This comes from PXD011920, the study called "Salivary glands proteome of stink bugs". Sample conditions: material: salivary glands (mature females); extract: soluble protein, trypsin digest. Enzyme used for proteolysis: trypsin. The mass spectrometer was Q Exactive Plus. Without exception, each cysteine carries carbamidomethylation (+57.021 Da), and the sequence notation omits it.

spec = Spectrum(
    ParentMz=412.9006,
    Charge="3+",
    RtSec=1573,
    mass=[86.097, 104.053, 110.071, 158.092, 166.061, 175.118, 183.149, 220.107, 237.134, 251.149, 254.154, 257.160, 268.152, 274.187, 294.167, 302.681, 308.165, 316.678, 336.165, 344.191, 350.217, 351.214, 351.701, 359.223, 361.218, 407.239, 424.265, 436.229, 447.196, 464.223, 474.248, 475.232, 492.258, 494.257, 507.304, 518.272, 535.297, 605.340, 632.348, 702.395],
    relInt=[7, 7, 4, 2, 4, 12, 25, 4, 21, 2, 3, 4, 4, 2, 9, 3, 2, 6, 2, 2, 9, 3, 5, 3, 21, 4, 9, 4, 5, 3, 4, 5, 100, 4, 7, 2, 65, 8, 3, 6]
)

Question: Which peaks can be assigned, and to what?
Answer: 86.097 is Imm-L/I, 104.053 is Imm-M, 110.071 is Imm-H, 158.092 is y1-NH3, 175.118 is y1, 237.134 is b2, 251.149 is internal HI, 257.160 is y2-NH3, 268.152 is b5^2, 274.187 is y2, 294.167 is y5-H2O^2, 308.165 is b6-NH3^2, 316.678 is b6^2, 344.191 is y3-NH3, 350.217 is b3, 351.701 is y6^2, 361.218 is y3, 407.239 is b4, 436.229 is internal HIGQ, 474.248 is y4-H2O, 475.232 is y4-NH3, 492.258 is y4, 507.304 is a5, 518.272 is b5-NH3, 535.297 is b5, 605.340 is y5, 632.348 is b6, 702.395 is y6

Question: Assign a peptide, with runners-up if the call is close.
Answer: VHIGQPIMSVR, probability 99%

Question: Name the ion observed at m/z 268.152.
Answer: It is b5^2 at m/z 268.152: the first 5 residues (VHIGQ), charge 2+.

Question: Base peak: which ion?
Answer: m/z 492.258 = y4; the last 4 residues (MSVR), charge 1+.

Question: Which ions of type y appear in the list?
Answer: y1, y2, y3, y4, y5 and y6.